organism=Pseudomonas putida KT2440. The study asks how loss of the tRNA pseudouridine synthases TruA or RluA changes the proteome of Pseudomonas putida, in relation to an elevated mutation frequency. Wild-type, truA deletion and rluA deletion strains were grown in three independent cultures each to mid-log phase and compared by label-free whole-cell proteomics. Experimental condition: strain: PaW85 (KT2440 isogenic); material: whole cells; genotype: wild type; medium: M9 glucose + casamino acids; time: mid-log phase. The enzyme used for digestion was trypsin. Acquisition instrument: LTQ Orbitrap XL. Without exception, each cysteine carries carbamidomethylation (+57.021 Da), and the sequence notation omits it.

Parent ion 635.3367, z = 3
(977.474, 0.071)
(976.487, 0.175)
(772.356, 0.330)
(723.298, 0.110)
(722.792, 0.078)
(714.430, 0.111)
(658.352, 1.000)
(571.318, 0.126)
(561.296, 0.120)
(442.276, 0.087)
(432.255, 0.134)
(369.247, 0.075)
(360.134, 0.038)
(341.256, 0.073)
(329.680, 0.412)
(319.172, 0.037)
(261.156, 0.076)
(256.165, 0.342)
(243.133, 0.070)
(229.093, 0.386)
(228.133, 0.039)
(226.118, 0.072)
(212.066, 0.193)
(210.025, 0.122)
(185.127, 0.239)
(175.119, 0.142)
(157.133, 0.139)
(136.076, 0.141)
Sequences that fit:
1. IAAILELGM(+15.99)GFNPELSGR 0.99
Modifications: oxidation on M9
Formula: C84H138N22O26S
Calculated mass: 1902.9873 Da
Cleavages seen: 9 of 17
Source protein: Lipopolysaccharide ABC export system, ATP-binding protein (PP_1779, Q88LZ7)
Measured neutral mass: 1902.988 Da
Explained peaks: {"y1": 175.12, "y3": 319.17, "y4": 432.26, "y5": 561.30, "y6": 658.35, "y6^2": 329.68, "y9": 976.49, "b2": 185.13, "b3": 256.17, "b4": 369.25, "a2": 157.13, "a4": 341.26, "internal LE": 243.13}